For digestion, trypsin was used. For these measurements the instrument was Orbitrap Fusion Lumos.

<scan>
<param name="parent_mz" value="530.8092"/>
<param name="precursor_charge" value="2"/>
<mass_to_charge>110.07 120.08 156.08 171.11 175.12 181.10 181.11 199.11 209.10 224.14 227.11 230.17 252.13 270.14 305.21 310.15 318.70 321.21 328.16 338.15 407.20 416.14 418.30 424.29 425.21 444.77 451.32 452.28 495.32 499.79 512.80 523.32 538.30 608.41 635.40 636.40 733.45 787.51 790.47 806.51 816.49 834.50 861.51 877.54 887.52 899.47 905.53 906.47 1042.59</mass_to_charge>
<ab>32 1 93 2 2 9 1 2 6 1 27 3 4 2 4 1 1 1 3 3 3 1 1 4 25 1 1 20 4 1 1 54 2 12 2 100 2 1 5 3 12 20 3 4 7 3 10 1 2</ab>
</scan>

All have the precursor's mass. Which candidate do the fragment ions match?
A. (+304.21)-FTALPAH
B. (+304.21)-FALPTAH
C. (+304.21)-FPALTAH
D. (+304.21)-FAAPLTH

Answer: B
Match counts for b and y ions: 5 for A, 11 for B, 7 for C and 5 for D.

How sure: very strong
Fragment annotation: y1 +H at 156.08, y2 +A at 227.11, y3 +T at 328.16, y4 +P at 425.21, y5 +L at 538.30, b1 +(+304.21)-F at 452.28, b2 +A at 523.32, b3 +L at 636.40, b4 +P at 733.45, b5 +T at 834.50, b6 +A at 905.53, y2-H2O at 209.10, y3-H2O at 310.15, y4-H2O at 407.20, b5-H2O at 816.49, b6-H2O at 887.52, a1 at 424.29, a2 at 495.32, a3 at 608.41, a5 at 806.51, a6 at 877.54, int. PT-CO at 171.11, int. PT-H2O at 181.10, int. PT at 199.11, int. PTA-H2O at 252.13, int. PTA at 270.14, H immonium at 110.07, F immonium at 120.08, whole tag at 305.21